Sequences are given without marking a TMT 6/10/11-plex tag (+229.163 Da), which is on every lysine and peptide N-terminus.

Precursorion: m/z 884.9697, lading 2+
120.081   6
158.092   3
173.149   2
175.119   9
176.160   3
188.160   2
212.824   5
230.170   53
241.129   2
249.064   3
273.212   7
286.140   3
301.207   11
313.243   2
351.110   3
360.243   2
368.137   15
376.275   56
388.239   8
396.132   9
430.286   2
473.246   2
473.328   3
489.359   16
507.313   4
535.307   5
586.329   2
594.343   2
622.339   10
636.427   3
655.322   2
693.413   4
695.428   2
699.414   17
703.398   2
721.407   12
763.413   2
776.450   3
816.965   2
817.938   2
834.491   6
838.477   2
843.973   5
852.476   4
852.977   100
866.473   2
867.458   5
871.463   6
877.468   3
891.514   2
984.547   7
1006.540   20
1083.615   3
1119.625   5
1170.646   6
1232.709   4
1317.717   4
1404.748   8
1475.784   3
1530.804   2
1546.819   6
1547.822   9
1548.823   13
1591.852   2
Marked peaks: 852.977: precursor-CH4SO++; 230.170: tag ion; 1006.540: b8; 699.414: y7-CH4SO; 721.407: b5; 301.207: b1; 622.339: b4; 175.119: y1; 1404.748: y14-CH4SO; 388.239: b2; 984.547: y10-CH4SO; 273.212: a1; 120.081: immonium F; 834.491: b6; 1170.646: y12-CH4SO; 871.463: y9-CH4SO; 535.307: b3; 1119.625: b9; 693.413: a5; 507.313: a3; 1232.709: b10; 1317.717: y13-CH4SO; 1083.615: y11-CH4SO; 158.092: y1-NH3; 286.140: int LGD; 763.413: y7; 473.246: y5-CH4SO; 360.243: a2; 703.398: b5-H2O; 586.329: y6-CH4SO; 594.343: a4; 891.514: b7
Candidate sequences: {"ASFSVLGDILGSAM(+15.99)R": 0.99}
Modifications: oxidation on M14; Theoretical neutral mass: 1767.9392 Da; Backbone bonds with an ion: 11 of 14; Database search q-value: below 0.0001; Precursor neutral mass: 1767.925 Da; Order not fixed by the main ion series: G11-M14

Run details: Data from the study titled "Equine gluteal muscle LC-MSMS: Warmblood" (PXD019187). The sample analysed here came from Equus caballus. Conditions of this sample: strain: Warmblood; material: gluteus medius muscle; mixed groups: myofibrillar myopathy and control horses in one TMT10 set; extract: RIPA buffer protein extract, tryptic peptides. Enzyme used for proteolysis: trypsin. MS used: Q Exactive HF.